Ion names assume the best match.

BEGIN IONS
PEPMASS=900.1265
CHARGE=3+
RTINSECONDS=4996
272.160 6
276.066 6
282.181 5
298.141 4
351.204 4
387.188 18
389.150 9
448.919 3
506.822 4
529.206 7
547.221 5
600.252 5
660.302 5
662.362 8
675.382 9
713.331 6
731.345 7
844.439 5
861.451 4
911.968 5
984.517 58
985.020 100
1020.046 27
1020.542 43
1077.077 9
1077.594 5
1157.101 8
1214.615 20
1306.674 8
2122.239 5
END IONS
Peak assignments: b3 (272.160); int(DC[Carbamidomethyl]) (276.066); int(LAP) (282.181); y3 (351.204); b4 (387.188); int(IDC[Carbamidomethyl]) (389.150); b5-H2O (529.206); b5 (547.221); b6 (660.302); y6 (675.382); b7-H2O (713.331); b7 (731.345); y8 (861.451); y19 2+ (984.517); y19 2+ isotope (985.020); y20 2+ (1020.046); y20 2+ isotope (1020.542); y12 (1306.674)
Proposed sequence: TGIDC[Carbamidomethyl]LAPALGSVHGPYKGEPNLGFK
Confidence: good
Modifications: carbamidomethylation on C5 | Molecular formula: C121H188N32O36S | Error: -0.3 ppm | Share of listed intensity explained: 80% | Backbone bonds with an ion: 9 of 25 | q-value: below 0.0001 | Organism: Bacillus subtilis | Observed mass: 2697.358 Da | Order not fixed by the main ion series: T1-I3, P8-H14, G15-K18, G19-E20, P21-L23, G24-K26

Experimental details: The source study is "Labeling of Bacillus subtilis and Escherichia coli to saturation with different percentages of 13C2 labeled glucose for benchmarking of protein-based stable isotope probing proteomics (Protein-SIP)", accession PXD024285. The study covers Escherichia coli and Bacillus subtilis subsp. subtilis 6051-HGW. Recorded for this sample: strain: ATCC 6051; material: cells; medium: Bacillus minimal medium with glucose; treatment: glucose-2-13C labeling; dose: 0% 13C2 glucose (natural abundance). Proteolysis was carried out with trypsin. Fragmentation by HCD; spectra measured on Q Exactive Plus.